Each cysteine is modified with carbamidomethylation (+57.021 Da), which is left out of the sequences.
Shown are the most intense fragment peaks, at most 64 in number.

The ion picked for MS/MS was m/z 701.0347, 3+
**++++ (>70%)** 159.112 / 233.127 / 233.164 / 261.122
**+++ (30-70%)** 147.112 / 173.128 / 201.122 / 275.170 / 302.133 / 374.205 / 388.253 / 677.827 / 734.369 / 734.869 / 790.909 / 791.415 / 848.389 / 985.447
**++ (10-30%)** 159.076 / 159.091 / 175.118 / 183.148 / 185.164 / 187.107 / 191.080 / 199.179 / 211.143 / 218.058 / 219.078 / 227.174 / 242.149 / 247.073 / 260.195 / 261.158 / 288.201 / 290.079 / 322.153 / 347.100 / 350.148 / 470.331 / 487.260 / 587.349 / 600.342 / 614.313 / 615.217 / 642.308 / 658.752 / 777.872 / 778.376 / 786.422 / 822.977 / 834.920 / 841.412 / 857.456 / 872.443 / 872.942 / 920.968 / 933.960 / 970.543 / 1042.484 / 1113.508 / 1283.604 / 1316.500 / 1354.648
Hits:
1. FIPYLIAGIQHGCQDIGAK [0.99]
Modified residues: only the fixed ones | Formula: C96H149N25O26S | Calculated mass: 2100.0826 Da | Backbone bonds with an ion: 12 of 18 | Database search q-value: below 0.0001 | Taxon: Sparus aurata | Order not shown by the fragments: F1-I2, G8-I9, G12-D15, G17-A18
Assigned peaks: 147.112: y1 | 201.122: y2-NH3 | 233.164: a2 | 242.149: IAG internal | 261.158: b2 | 275.170: y3 | 374.205: IPY internal | 388.253: y4 | 614.313: y6-NH3 | 642.308: y12^2 | 677.827: y13^2 | 734.369: y14^2 | 734.869: y14^2 isotope | 790.909: y15^2 | 791.415: y15^2 isotope | 848.389: y8 | 872.443: y16^2 | 872.942: y16^2 isotope | 920.968: y17^2 | 933.960: b17-NH3^2 | 985.447: y9 | 1113.508: y10 | 1283.604: y12 | 1354.648: y13

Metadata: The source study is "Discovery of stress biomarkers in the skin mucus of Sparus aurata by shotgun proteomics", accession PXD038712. The biological source of the sample is Sparus aurata. Conditions of this sample: material: skin mucus; treatment: hypoxia. The proteins were cleaved with trypsin. Acquisition was done on Q Exactive.